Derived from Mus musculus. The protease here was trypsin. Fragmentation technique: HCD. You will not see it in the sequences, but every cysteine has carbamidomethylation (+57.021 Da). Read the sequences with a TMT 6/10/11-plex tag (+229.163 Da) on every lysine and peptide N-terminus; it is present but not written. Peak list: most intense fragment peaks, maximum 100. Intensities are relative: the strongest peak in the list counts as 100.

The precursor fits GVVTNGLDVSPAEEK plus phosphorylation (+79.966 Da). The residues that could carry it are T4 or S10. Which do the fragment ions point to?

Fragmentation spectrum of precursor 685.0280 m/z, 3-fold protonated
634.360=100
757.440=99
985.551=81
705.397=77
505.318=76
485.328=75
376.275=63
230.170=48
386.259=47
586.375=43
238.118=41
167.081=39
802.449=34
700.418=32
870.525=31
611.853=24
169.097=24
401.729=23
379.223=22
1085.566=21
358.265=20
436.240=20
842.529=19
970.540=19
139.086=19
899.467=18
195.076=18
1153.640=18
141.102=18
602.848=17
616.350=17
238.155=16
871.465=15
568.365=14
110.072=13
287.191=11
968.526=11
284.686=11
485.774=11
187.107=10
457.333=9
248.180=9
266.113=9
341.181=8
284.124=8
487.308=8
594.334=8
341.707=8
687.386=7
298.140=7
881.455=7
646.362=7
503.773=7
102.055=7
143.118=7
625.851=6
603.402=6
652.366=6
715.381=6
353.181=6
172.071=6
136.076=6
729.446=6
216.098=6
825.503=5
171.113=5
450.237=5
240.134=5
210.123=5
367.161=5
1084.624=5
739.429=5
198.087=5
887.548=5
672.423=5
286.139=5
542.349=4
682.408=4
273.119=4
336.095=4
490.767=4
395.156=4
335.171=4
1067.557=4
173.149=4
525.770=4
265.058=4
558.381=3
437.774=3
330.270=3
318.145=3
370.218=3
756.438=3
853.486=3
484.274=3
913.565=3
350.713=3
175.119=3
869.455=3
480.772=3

When tested against b4 at 586.375, b6 at 757.440 and b8 at 985.551, the placement at S10 holds and the placement at T4 does not. The site is S10, that is, GVVTNGLDVS[+79.9663]PAEEK.

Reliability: secure
Peak labels: 102.055: imm(E), 141.102: int(PA-28), 143.118: int(GL-28), 169.097: int(PA), 171.113: int(GL), 172.071: int(NG), 198.087: int(TN-18), 216.098: int(TN), 230.170: intact tag, 265.058: int(S[+79.9663]P), 273.119: int(TNG), 286.139: int(GLD), 287.191: b1, 298.140: int(PAE), 336.095: int(S[+79.9663]PA), 358.265: a2, 376.275: y1, 386.259: b2, 401.729: y5^2+, 436.240: y6-98^2+, 457.333: a3, 485.328: b3, 485.774: y7-98^2+, 487.308: y2-18, 505.318: y2, 558.381: a4, 568.365: b4-18, 586.375: b4, 616.350: y3-18, 634.360: y3, 652.366: prec-98^3+, 672.423: a5, 682.408: b5-18, 687.386: y4-18, 700.418: b5, 705.397: y4, 729.446: a6, 739.429: b6-18, 757.440: b6, 802.449: y5, 842.529: a7, 870.525: b7, 871.465: y6-98, 968.526: b8-17, 970.540: y7-98, 985.551: b8, 1084.624: b9, 1085.566: y8-98, 1153.640: b10-98